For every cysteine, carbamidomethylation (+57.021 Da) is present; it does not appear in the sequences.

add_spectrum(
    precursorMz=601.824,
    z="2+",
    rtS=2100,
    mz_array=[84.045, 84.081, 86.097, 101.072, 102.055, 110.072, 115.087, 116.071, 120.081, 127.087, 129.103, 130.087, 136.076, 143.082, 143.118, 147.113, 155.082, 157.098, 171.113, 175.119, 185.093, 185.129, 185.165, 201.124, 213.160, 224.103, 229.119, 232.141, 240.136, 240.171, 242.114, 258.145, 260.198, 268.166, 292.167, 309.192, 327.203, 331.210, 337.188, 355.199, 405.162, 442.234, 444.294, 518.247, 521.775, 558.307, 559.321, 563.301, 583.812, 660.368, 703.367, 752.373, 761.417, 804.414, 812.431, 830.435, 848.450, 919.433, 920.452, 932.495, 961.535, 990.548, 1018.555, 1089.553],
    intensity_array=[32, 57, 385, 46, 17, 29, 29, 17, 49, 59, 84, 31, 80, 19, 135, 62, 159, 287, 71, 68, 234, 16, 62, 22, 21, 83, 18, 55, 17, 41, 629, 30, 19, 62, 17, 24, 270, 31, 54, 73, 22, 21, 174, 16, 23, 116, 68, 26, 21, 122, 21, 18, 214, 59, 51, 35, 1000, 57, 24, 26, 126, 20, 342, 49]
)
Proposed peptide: SPGISTTDLVGR, firm
Modified residues: none; Theoretical neutral mass: 1201.6303 Da; Explained intensity: 82%; Precursor neutral mass: 1201.633 Da; Order taken from the database: none
What each peak is:
ion	m/z
y1	175.12
y2	232.14
y3	331.21
y4	444.29
y5	559.32
y6	660.37
y7	761.42
y8	848.45
y9	961.54
y10	1018.56
y11^2	558.31
b2	185.09
b3	242.11
b4	355.20
b5	442.23
y8-H2O	830.44
b3-H2O	224.10
b4-H2O	337.19
a2	157.10
a4	327.20
int. PG-CO	127.09
int. GI-CO	143.12
int. PG	155.08
int. GI	171.11
int. LV-CO	185.17
int. IS	201.12
int. LV	213.16
int. DL	229.12
int. GIS-H2O	240.14
int. GIS	258.15
int. PGI	268.17
int. STTD	405.16
imm(L/I)	86.10

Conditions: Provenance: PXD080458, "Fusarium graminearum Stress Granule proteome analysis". Origin (species): Fusarium graminearum. Sample conditions: extract: stress granule-enriched fraction. Proteolytic enzyme: trypsin. Acquisition instrument: Q Exactive.